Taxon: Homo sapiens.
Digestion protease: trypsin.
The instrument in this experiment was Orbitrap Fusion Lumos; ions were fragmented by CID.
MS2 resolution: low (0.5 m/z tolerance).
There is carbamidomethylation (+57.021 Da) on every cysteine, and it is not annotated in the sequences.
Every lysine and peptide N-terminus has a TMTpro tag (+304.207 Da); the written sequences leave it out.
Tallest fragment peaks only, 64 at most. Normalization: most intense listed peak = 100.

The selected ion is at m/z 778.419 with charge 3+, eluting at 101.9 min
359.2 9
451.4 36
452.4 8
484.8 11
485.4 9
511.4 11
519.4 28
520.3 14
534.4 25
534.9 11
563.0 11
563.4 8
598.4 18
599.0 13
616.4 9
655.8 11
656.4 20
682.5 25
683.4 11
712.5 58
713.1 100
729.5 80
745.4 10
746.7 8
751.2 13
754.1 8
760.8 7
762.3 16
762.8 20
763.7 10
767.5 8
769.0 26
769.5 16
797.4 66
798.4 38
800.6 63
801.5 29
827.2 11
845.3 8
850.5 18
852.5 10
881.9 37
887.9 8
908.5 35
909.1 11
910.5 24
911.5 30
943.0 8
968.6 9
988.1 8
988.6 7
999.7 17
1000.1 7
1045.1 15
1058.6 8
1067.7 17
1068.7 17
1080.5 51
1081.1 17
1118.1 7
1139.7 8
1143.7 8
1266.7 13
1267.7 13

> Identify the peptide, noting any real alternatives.
  DPVLAPAVGADLLDYCLAR (confident)

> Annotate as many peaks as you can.
359.2 → y3
519.4 → y4
682.5 → y5
797.4 → y6
910.5 → y7
1266.7 → y11
767.5 → y14^2+
909.1 → y17^2+
616.4 → b3
729.5 → b4
800.6 → b5
968.6 → b7
1067.7 → b8
563.0 → b9^2+
655.8 → b11^2+
712.5 → b12^2+
769.0 → b13^2+
988.1 → b16^2+
1080.5 → b18^2+
598.4 → b3-H2O or b10^2+
798.4 → y6 iso1
801.5 → b5 iso1
1267.7 → y11 iso1

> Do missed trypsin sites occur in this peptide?
It has none.

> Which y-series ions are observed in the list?
y3, y4, y5, y6, y7, y11, y14 and y17.

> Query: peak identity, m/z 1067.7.
What appears at m/z 1067.7 is b8, namely the first 8 residues (DPVLAPAV), charge 1+.

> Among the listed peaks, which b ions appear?
b3, b4, b5, b7, b8, b9, b11, b12, b13, b16 and b18.